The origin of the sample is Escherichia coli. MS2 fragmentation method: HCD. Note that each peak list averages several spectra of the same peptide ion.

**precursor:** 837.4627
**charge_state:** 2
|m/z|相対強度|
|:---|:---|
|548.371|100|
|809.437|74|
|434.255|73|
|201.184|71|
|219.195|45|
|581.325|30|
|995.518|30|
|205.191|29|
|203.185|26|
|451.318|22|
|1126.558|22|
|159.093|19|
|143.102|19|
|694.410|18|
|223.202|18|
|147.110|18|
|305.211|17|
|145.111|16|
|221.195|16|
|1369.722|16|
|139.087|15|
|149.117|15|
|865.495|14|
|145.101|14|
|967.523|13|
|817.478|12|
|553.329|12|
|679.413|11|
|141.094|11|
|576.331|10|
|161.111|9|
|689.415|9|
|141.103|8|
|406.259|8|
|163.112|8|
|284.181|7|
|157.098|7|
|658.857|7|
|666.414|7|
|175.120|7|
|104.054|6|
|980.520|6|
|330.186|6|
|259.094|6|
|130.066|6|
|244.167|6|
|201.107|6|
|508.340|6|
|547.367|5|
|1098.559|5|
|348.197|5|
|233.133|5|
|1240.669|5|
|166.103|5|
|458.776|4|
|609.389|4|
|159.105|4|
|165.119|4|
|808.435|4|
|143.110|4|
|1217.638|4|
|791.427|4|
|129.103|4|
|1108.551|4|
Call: [iTRAQ8plex]-EFLDWMPK[iTRAQ8plex]
Posterior probability: 99%
Mods: an iTRAQ 8-plex tag on the N-terminus and an iTRAQ 8-plex tag on K8
Explained intensity: 50%
Source protein: NADH-quinone oxidoreductase subunit C/D (nuoC, P33599)
Residues whose order the peaks leave open: none
Fragment annotation:
  104.054 imm. M
  159.093 imm. W
  305.211 cleaved tag
  406.259 a1+
  434.255 b1+
  451.318 y1+
  548.371 y2+
  553.329 a2+
  581.325 b2+
  666.414 a3+
  679.413 y3+
  694.410 b3+
  791.427 b4-H2O+
  809.437 b4+
  865.495 y4+
  967.523 a5+
  980.520 y5+
  995.518 b5+
  1098.559 a6+
  1108.551 b6-H2O+
  1126.558 b6+
  1240.669 y7+